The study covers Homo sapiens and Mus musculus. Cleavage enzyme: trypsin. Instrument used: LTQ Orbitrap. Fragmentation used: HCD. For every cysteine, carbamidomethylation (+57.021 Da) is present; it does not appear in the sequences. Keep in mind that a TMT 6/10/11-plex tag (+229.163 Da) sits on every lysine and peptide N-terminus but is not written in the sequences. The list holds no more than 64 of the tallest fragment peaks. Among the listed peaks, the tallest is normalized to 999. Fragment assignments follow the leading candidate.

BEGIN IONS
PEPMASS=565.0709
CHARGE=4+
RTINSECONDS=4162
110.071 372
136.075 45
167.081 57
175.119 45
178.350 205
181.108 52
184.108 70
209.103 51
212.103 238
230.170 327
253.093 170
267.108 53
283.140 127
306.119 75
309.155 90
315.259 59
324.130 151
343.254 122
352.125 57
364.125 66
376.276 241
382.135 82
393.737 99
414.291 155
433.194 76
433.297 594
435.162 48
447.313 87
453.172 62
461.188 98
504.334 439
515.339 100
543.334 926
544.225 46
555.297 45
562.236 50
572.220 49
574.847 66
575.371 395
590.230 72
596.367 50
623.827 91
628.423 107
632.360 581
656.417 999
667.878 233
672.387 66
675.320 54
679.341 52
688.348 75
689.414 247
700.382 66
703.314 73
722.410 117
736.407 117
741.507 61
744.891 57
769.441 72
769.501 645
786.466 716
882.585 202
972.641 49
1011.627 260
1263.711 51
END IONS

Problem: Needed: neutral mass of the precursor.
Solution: 2256.254 Da. Working: subtract the proton mass 1.00728 from the m/z, then multiply by 4.

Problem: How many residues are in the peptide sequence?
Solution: A total of 17 residues.

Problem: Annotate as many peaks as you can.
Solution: 110.071 (imm H), 181.108 (internal AH-CO), 184.108 (internal PN-CO), 209.103 (internal AH), 212.103 (internal PN), 230.170 (tag ion), 253.093 (internal HD), 267.108 (internal EH), 283.140 (internal PNA), 315.259 (a1), 324.130 (internal HDA), 343.254 (b1), 364.125 (internal EHD-H2O), 376.276 (y1), 382.135 (internal EHD), 393.737 (y6++), 414.291 (b2), 433.297 (y2), 453.172 (internal EHDA), 461.188 (internal HDAH), 504.334 (y3), 515.339 (a3), 543.334 (b3), 555.297 (y9++), 574.847 (b8++), 575.371 (y4), 623.827 (y10++), 628.423 (a4), 632.360 (b9++), 656.417 (b4), 667.878 (b10++), 672.387 (y5-NH3), 679.341 (y11-H2O++), 688.348 (y11++), 689.414 (y5), 736.407 (b11++), 741.507 (a5), 744.891 (y12++), 769.441 (y6-NH3), 769.501 (b5), 786.466 (y6), 882.585 (b6), 1011.627 (b7), 1263.711 (b9)

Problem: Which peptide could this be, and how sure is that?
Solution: LAELLLEHDAHPNAAGK - 99%